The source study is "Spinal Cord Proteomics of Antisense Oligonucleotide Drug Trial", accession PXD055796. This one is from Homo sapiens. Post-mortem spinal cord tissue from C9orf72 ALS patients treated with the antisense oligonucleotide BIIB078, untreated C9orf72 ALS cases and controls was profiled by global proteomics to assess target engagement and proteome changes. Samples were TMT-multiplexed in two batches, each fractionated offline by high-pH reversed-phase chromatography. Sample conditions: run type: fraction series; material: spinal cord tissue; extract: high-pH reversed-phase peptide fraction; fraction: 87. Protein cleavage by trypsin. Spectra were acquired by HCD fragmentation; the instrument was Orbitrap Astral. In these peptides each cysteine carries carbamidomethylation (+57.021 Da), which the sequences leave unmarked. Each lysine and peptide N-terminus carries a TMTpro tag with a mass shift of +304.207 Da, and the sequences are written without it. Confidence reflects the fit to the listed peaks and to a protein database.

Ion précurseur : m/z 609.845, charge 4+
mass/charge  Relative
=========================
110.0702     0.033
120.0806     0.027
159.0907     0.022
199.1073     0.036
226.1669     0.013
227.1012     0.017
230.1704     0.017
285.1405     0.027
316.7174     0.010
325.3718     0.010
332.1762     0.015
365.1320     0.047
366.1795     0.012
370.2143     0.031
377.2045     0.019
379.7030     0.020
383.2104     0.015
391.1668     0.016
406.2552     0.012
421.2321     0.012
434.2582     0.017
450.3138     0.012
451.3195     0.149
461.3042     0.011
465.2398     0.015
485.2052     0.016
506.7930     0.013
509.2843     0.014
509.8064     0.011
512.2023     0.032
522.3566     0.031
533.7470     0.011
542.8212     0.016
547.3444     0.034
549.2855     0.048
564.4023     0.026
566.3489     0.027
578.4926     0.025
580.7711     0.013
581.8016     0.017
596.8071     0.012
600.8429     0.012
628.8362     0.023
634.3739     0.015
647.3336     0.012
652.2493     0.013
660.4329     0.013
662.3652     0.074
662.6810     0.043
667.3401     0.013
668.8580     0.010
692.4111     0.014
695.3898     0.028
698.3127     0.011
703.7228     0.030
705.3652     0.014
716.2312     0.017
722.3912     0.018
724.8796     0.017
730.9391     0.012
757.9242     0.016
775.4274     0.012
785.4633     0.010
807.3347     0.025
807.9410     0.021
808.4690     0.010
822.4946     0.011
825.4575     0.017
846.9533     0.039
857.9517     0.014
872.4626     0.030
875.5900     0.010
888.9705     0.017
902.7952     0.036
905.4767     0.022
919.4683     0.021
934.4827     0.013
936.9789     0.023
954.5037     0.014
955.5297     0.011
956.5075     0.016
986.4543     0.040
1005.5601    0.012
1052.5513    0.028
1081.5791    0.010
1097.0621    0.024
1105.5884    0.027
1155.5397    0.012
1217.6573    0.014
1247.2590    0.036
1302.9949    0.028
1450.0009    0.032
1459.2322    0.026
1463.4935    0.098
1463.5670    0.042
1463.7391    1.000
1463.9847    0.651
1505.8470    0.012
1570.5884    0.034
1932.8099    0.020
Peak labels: {"y1": 451.3195, "y1 2+": 226.1669, "y2": 564.4023, "y4": 822.4946, "y12 2+": 888.9705, "b1": 434.2582, "b2": 547.3444, "b3": 660.4329, "b8": 1217.6573, "b11 2+": 807.9410, "b12 2+": 872.4626, "b13 2+": 936.9789, "b9-H2O 2+": 668.8580, "a1": 406.2552, "imm. H": 110.0702, "imm. F": 120.0806}
Putative peptide: ELINNELSHFLEEIK
Probability correct: 90%
PTMs: only the fixed ones
Molecular formula: C98[13C]14H180N22[15N]4O33
Monoisotopic mass: 2435.3557 Da
Backbone bonds with an ion: 8 of 14
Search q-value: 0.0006
From protein: Protein S100-B (S100B, P04271)
Stretches of unproven order: N4-S8, H9-L11